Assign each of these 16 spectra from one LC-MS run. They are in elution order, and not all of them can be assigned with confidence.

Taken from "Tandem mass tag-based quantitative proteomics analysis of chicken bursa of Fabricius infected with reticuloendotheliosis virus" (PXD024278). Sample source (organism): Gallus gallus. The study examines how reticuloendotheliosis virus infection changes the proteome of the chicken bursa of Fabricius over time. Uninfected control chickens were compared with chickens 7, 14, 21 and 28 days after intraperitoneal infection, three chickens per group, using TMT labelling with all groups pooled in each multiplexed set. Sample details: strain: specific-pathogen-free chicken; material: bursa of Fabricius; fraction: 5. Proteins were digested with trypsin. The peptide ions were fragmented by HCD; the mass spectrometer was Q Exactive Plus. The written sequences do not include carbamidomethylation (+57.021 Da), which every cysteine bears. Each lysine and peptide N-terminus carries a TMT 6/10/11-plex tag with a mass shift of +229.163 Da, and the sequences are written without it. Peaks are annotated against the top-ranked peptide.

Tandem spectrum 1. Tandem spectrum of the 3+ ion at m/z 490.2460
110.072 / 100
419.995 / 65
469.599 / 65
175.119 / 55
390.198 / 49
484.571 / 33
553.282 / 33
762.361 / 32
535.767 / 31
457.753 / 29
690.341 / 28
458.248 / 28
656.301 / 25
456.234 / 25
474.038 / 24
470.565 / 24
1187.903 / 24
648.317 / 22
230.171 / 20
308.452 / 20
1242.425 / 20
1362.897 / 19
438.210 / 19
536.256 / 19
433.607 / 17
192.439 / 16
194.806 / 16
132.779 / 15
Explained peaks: 175.119 (y1 +R) | 456.234 (y4 +GHS) | 553.282 (y5 +P) | 690.341 (y6 +H) | 390.198 (b4^2) | 535.767 (b7^2 +HPG) | 536.256 (y5-NH3) | 762.361 (b4-NH3) | 484.571 (parent-NH3^3) | 110.072 (immonium H) | 230.171 (whole tag)
Rank 1: YDRDHPGHSR 0.90
Precursor error: -0.6 ppm; Matched intensity: 49%; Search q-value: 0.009; Observed mass: 1467.716 Da; Order not shown by the fragments: Y1-D4, H8-S9

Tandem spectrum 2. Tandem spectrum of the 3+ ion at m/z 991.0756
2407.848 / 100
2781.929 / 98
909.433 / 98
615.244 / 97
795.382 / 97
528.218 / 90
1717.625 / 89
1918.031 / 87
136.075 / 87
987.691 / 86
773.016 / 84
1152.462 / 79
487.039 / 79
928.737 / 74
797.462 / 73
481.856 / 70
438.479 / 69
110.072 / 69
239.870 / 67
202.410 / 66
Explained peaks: nothing assigned
Rank 1: no peptide assigned
Observed mass: 2970.205 Da

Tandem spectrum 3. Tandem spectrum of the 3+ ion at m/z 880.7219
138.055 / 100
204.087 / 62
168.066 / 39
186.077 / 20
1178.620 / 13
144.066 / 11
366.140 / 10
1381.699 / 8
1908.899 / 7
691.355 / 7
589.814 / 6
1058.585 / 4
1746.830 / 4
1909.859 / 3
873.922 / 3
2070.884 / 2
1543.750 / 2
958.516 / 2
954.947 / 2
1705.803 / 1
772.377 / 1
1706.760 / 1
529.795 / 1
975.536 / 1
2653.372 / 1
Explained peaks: nothing assigned
Rank 1: unknown
Observed mass: 2639.144 Da

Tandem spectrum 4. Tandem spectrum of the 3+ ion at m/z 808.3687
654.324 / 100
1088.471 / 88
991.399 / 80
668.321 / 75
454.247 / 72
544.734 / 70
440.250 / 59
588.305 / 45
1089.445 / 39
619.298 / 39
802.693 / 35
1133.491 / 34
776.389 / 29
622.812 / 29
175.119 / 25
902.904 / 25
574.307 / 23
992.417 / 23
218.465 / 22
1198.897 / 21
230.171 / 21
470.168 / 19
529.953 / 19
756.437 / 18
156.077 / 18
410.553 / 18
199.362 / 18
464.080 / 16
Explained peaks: 175.119 (y1 +R) | 619.298 (y5) | 991.399 (y8 +PCD) | 1088.471 (y9 +P) | 544.734 (y9^2) | 454.247 (b3^2 +KCC) | 588.305 (b6^2 +PGN) | 668.321 (b7^2 +C) | 902.904 (b11^2) | 802.693 (parent-NH3^3) | 470.168 (internal-PPCD) | 230.171 (whole tag)
Rank 1: KCCPGNCPPCDQVCGR 0.90
Precursor error: +0.2 ppm; Matched intensity: 55%; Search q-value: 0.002; Protein match: Nuclear transcription factor, X-box binding like 1 (NFXL1, E1C027); Observed mass: 2422.084 Da; Order not shown by the fragments: K1-C3, P4-N6, P9-D11, Q12-G15

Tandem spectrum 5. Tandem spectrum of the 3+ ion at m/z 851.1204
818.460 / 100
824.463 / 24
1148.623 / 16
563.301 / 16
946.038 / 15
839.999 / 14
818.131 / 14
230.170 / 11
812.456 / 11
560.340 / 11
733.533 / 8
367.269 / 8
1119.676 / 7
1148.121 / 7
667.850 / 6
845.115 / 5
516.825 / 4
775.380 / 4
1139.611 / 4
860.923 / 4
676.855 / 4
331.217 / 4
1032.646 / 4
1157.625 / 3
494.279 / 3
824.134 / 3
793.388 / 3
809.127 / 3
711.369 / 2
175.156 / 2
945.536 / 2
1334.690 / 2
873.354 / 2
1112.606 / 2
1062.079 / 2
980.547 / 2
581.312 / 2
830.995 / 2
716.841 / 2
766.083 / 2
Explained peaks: nothing assigned
Rank 1: unknown
Observed mass: 2550.339 Da

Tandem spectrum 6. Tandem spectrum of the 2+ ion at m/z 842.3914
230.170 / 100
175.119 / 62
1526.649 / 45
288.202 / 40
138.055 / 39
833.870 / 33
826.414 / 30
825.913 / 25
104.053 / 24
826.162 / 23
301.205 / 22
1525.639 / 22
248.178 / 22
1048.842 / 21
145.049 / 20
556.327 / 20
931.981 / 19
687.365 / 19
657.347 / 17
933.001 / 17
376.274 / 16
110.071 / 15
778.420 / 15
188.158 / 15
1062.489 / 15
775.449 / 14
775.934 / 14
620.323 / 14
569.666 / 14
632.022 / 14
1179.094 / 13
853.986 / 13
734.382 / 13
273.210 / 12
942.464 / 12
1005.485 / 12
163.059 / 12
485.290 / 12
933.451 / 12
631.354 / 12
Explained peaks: 175.119 (y1 +R) | 301.205 (b1 +A) | 657.347 (b4 +NQN) | 933.451 (b6 +FE) | 1062.489 (b7 +E) | 273.210 (a1) | 833.870 (parent-NH3^2) | 104.053 (immonium M) | 230.170 (whole tag)
Rank 1: ANQNFEEMQGMR 0.80
Observed mass: 1682.768 Da

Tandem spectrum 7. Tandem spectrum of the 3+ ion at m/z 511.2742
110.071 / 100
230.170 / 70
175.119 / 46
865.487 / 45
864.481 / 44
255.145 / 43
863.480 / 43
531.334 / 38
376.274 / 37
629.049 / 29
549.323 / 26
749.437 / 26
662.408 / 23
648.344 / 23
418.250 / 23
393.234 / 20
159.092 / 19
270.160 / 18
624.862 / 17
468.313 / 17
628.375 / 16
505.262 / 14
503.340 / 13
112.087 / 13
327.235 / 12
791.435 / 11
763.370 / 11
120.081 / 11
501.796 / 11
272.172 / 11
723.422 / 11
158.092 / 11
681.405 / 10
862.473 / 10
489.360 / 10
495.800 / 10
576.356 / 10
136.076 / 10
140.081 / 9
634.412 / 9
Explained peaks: 175.119 (y1 +R) | 648.344 (y5) | 763.370 (y6 +D) | 418.250 (b2 +TS) | 531.334 (b3 +L) | 158.092 (y1-NH3) | 503.340 (a3) | 110.071 (immonium H) | 112.087 (immonium R-NH3) | 159.092 (immonium W) | 230.170 (whole tag)
Rank 1: TSLHTDSSWIR 0.70
Observed mass: 1530.801 Da
Likely co-fragmented peptide: YVGLSPR (2+), giving 272.172 (y2) | 549.323 (b3) | 628.375 (y6) | 662.408 (b4) | 749.437 (b5)

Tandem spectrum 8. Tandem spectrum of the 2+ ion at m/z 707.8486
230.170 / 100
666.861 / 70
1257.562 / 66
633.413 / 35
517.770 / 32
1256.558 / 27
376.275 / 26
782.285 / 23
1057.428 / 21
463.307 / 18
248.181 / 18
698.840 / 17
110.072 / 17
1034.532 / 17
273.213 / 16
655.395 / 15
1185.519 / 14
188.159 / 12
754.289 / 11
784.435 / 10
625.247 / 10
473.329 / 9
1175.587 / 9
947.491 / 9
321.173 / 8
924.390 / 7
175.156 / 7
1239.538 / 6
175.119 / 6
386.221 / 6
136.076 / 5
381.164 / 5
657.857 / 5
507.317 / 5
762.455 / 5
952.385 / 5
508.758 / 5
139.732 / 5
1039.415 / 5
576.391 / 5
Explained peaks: 376.275 (y1 +K) | 463.307 (y2 +S) | 576.391 (y3 +I) | 952.385 (b5) | 1039.415 (b6 +S) | 924.390 (a5) | 698.840 (parent-H2O^2) | 230.170 (whole tag)
Rank 1: CCCEISK 0.35
Observed mass: 1413.683 Da

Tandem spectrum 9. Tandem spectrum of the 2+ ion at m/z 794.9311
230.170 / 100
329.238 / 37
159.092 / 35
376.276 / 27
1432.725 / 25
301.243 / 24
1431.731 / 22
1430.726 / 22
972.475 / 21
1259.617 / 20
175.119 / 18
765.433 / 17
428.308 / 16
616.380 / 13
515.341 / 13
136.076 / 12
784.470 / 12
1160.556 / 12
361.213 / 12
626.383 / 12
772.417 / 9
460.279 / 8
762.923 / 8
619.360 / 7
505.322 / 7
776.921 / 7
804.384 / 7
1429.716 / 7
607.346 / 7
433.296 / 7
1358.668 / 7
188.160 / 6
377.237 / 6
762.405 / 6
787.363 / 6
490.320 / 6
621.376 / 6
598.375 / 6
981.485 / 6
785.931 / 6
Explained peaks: nothing assigned
Rank 1: unknown
Observed mass: 1587.848 Da

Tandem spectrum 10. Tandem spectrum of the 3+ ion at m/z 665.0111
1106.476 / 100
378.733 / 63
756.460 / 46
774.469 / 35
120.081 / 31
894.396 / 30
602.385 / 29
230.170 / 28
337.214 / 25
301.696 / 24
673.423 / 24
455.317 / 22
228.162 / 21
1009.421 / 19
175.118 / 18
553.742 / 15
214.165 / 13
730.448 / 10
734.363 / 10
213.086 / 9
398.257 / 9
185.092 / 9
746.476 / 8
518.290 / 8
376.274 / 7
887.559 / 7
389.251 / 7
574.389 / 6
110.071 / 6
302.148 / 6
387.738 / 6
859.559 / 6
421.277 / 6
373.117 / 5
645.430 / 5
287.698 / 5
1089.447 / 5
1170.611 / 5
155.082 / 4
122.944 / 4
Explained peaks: nothing assigned
Rank 1: unidentified
Observed mass: 1992.011 Da

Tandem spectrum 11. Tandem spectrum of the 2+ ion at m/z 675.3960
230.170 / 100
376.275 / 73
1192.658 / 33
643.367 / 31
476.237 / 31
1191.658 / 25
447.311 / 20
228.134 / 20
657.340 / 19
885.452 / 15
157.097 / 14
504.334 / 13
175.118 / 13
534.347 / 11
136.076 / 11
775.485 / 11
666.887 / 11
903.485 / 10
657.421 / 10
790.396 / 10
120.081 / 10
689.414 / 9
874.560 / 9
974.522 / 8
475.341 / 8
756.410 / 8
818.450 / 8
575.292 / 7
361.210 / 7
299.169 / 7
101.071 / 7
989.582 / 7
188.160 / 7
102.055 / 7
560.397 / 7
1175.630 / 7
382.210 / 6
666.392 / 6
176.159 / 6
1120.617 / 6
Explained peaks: 376.275 (y1 +K) | 447.311 (y2 +A) | 560.397 (y3 +L) | 775.485 (y5 +TN) | 874.560 (y6 +V) | 989.582 (y7 +D) | 361.210 (b1 +M) | 476.237 (b2 +D) | 790.396 (b5 +VTN) | 903.485 (b6 +L) | 974.522 (b7 +A) | 657.421 (y4-NH3) | 666.392 (parent-H2O^2) | 666.887 (parent-NH3^2) | 299.169 (internal-NLA) | 230.170 (whole tag)
Rank 1: MDVTNLAK 0.90
Precursor error: -1.2 ppm; Matched intensity: 52%; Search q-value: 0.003; Protein match: Rac GTPase-activating protein 1 (RACGAP1, A0A8V0ZZZ3); Observed mass: 1348.777 Da; Order not shown by the fragments: T4-N5

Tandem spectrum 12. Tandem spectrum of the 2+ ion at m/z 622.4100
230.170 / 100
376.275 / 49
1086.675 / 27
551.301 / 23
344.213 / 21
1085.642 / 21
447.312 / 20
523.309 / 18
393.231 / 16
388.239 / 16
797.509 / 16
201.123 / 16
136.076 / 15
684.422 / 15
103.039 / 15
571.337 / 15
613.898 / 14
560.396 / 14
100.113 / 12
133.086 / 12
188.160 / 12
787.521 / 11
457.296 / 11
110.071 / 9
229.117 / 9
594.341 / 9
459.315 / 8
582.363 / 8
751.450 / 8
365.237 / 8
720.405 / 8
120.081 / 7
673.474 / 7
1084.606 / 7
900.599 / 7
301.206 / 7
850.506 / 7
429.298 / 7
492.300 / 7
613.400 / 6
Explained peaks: 376.275 (y1 +K) | 447.312 (y2 +A) | 560.396 (y3 +L) | 673.474 (y4 +L) | 787.521 (y5 +N) | 900.599 (y6 +L) | 344.213 (b1 +N) | 457.296 (b2 +L) | 571.337 (b3 +N) | 684.422 (b4 +L) | 797.509 (b5 +L) | 429.298 (a2) | 613.400 (parent-H2O^2) | 613.898 (parent-NH3^2) | 230.170 (whole tag)
Rank 1: NLNLLAK 0.95
Precursor error: -0.9 ppm; Matched intensity: 51%; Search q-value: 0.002; Observed mass: 1242.805 Da; Order not shown by the fragments: none

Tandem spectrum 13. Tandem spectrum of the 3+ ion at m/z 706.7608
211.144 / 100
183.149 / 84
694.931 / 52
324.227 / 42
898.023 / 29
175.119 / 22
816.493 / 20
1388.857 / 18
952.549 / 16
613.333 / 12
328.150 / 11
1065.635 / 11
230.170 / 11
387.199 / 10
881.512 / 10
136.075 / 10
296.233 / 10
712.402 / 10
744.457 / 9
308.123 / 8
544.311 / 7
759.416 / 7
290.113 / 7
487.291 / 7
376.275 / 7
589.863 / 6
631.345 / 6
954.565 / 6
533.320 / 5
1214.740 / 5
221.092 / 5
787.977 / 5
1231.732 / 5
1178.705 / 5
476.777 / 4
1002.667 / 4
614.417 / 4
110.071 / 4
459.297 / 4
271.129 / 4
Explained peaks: nothing assigned
Rank 1: none found
Observed mass: 2117.261 Da

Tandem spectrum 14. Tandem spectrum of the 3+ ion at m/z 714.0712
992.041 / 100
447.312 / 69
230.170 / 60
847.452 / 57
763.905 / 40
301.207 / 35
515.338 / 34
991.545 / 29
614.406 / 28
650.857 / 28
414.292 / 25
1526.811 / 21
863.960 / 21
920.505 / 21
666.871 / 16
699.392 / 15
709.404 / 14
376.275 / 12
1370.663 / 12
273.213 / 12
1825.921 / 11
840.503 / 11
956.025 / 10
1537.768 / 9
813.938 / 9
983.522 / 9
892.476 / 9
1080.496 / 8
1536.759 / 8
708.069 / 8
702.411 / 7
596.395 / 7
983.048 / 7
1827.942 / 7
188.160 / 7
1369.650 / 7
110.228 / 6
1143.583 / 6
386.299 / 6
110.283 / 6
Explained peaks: nothing assigned
Rank 1: unknown
Observed mass: 2139.192 Da

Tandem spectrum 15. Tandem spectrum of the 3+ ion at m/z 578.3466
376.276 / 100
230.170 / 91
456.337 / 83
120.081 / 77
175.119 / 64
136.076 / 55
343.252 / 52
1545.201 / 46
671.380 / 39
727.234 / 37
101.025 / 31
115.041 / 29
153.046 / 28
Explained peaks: nothing assigned
Rank 1: no confident match
Observed mass: 1732.018 Da

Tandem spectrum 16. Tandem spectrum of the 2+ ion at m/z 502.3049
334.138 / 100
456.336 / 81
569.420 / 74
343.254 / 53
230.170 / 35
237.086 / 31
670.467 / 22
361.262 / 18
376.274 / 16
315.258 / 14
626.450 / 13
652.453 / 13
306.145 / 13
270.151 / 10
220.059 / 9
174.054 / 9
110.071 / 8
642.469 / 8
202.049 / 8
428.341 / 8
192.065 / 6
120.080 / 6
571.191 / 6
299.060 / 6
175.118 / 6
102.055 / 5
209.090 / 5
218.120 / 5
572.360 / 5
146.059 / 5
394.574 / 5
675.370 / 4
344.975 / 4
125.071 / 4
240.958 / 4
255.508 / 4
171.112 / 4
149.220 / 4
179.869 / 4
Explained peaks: nothing assigned
Rank 1: not identified
Observed mass: 1002.595 Da